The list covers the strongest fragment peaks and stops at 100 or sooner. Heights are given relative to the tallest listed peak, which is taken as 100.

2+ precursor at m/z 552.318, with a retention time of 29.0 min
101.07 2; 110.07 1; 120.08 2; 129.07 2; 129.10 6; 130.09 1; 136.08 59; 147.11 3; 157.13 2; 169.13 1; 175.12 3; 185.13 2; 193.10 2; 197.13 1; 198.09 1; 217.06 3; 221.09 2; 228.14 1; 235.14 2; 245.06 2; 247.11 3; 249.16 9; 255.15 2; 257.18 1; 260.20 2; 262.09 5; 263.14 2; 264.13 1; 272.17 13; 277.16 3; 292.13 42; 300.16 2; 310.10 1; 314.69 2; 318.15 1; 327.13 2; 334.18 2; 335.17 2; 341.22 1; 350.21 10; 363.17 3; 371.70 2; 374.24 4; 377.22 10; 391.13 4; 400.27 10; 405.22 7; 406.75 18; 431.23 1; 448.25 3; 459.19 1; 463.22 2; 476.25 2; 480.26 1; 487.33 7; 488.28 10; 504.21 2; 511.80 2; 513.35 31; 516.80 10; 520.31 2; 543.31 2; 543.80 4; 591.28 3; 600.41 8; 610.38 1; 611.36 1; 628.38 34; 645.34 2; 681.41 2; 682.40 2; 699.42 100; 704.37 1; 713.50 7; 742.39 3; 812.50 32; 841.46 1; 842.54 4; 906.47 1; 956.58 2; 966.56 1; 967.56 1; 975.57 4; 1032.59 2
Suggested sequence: M[+15.9949]NELILNLK
Match confidence: 90%
Modified residues: oxidation on M1
Explained intensity: 12%
Cleavages seen: 8 of 8
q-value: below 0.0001
Source protein: Tungsten-containing formylmethanofuran dehydrogenase 2 subunit C (fwdC, P0CW43)
Precursor neutral mass: 1102.621 Da
Order not shown by the fragments: none
Labelled peaks:
y1-H2O 129.10
y1-NH3 130.09
y1 147.11
b2-CH4SO 198.09
b2-NH3 245.06
y2 260.20
b2 262.09
b3-CH4SO 327.13
y3 374.24
b3 391.13
y4 487.33
b4 504.21
p-CH4SO²⁺ 520.31
p-H2O²⁺ 543.31
p-NH3²⁺ 543.80
y5 600.41
y6 713.50
y7 842.54
y8 956.58

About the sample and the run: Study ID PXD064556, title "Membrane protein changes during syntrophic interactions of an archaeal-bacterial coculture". Organisms in this study: Nitratidesulfovibrio vulgaris str. Hildenborough and Methanococcus maripaludis S2. Sample conditions: material: whole cells; medium: CCMA medium, anaerobic, 37 °C; time: stationary phase. Proteolysis was carried out with trypsin. Precursors were fragmented using HCD; instrument: Orbitrap Exploris 480.